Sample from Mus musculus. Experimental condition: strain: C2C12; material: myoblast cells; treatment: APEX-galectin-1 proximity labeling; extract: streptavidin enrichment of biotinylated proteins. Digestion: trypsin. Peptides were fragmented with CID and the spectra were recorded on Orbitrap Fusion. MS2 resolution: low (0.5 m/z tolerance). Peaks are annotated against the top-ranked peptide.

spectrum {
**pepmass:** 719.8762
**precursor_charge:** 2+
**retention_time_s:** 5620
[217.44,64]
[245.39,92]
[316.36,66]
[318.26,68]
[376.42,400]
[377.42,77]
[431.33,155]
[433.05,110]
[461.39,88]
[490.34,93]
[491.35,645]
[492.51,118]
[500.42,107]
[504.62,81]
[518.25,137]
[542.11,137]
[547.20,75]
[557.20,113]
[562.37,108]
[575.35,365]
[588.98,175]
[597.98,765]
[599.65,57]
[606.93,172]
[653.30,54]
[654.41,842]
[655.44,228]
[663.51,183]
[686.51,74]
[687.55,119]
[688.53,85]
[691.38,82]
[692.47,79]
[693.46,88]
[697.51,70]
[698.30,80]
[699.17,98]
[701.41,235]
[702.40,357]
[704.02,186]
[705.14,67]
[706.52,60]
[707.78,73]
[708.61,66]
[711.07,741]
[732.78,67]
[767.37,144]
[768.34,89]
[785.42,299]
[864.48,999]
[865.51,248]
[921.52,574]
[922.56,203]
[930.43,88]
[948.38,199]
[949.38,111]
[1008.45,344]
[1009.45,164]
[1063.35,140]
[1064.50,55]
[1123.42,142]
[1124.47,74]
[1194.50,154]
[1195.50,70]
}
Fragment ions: y1 +K(tmt) = 376.42, y2 +D = 491.35, y3 +Y = 654.41, y5 +PI = 864.48, y5++ = 433.05, y6 +G = 921.52, y6++ = 461.39, y7 +S = 1008.45, y8 +D = 1123.42, y8++ = 562.37, y9 +A = 1194.50, y9++ = 597.98, y10++ +M = 663.51, b3 +IMA = 316.36, b4 +D = 431.33, b5 +S = 518.25, b6 +G = 575.35, b8 +PI = 785.42, b9 +Y = 948.38, b10 +D = 1063.35, b6-H2O = 557.20, b9-H2O = 930.43, a6 = 547.20, y4 or b8-H2O = 767.37, p-H2O++ = 711.07, y1 isotope = 377.42, y2 isotope = 492.51, y3 isotope = 655.44, y5 isotope = 865.51, y6 isotope = 922.56, b9 isotope = 949.38, y7 isotope = 1009.45, b10 isotope = 1064.50, y8 isotope = 1124.47, y9 isotope = 1195.50
Interpretation: IMADSGPIYDK(tmt)
Match confidence: 0.99
Elemental formula: C61[13C]4H104N13[15N]O20S
Error: +0.1 ppm
Bonds covered: 9 of 10
Source protein: Thrombospondin-1 (Thbs1, P35441)
Location: 1131-1141
Protein's organism: Mus musculus
Order not shown by the fragments: P7-I8